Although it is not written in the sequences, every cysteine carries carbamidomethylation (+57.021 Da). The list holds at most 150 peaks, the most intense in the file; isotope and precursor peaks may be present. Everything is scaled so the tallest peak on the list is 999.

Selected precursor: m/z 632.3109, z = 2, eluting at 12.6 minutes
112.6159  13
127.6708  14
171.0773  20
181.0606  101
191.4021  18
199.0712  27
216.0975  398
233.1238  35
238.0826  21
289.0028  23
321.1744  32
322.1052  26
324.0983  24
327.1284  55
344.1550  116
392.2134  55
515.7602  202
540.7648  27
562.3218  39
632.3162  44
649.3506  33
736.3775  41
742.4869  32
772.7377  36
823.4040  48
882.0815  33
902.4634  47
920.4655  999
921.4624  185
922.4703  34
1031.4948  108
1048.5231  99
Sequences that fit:
#1 SQQPSSSGLASSK | firm, 99%
PTMs: none; Error: -2.4 ppm; Cleavages seen: 8 of 12; From protein: Nuclear pore complex protein Nup50 (NUP50, Q9UKX7); Location: 137-149; Protein's organism: Homo sapiens; Observed mass: 1262.607 Da; Order not shown by the fragments: S1-Q2, G8-L9, S11-K13
Assigned peaks: 199.0712 [b2-NH3], 216.0975 [b2], 321.1744 [y3], 327.1284 [b3-NH3], 344.1550 [b3], 392.2134 [y4], 515.7602 [y11-H2O(2+)], 562.3218 [y6], 649.3506 [y7], 736.3775 [y8], 823.4040 [y9], 902.4634 [y10-H2O], 920.4655 [y10], 921.4624 [y10 M+1], 922.4703 [y10 M+2], 1031.4948 [y11-NH3], 1048.5231 [y11]

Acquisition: The biological source of the sample is Homo sapiens. Fragment ions were generated by HCD.